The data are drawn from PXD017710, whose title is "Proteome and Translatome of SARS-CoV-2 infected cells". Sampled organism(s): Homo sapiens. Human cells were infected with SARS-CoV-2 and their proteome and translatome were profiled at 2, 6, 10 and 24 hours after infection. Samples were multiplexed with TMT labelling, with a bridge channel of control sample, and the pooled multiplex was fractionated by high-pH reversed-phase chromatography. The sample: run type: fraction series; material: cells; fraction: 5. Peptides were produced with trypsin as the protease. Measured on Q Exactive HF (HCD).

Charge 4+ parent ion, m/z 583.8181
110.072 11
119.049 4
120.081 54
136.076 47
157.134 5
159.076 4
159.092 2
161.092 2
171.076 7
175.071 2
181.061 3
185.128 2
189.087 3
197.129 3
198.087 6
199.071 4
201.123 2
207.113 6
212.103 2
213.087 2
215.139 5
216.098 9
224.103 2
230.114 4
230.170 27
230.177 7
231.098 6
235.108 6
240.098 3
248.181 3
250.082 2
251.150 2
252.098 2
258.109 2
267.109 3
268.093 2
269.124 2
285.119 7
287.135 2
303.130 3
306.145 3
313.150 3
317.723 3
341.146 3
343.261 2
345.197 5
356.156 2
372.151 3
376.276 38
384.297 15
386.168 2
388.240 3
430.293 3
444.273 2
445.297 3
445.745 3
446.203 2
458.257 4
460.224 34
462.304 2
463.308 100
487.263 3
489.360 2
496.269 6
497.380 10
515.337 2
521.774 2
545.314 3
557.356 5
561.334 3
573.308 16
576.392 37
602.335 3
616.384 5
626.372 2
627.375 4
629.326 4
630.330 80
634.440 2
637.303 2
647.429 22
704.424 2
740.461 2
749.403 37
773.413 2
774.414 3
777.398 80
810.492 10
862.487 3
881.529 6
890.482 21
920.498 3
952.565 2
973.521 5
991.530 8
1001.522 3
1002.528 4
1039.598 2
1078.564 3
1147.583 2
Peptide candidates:
- [TMT6plex]-DDLGFITSSQSAAYAISK[TMT6plex] (0.99)
Theoretical neutral mass: 2331.2364 Da; Share of listed intensity explained: 80%; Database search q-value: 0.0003; Taxon: Homo sapiens
Marked peaks: 376.276 (y1), 463.308 (y2), 576.392 (y3), 647.429 (y4), 810.492 (y5), 881.529 (y6), 952.565 (y7), 1039.598 (y8), 345.197 (b1), 460.224 (b2), 573.308 (b3), 630.330 (b4), 777.398 (b5), 890.482 (b6), 991.530 (b7), 1078.564 (b8), 445.297 (y2-H2O), 973.521 (b7-H2O), 1147.583 (b9-H2O), 545.314 (a3), 602.335 (a4), 749.403 (a5), 862.487 (a6), 157.134 (int AI-CO), 159.076 (int SA), 161.092 (int TS-CO), 171.076 (int TS-H2O), 175.071 (int SS), 185.128 (int AI), 189.087 (int TS), 197.129 (int IT-H2O), 198.087 (int SQ-H2O), 201.123 (int IS), 207.113 (int AY-CO), 212.103 (int SAA-H2O), 215.139 (int IT), 216.098 (int SQ), 230.114 (int SAA), 235.108 (int AY), 269.124 (int QSA-H2O), 285.119 (int SSQ-H2O), 287.135 (int QSA), 303.130 (int SSQ), 306.145 (int AAY), 120.081 (immonium F), 136.076 (immonium Y), 230.170 (cleaved tag)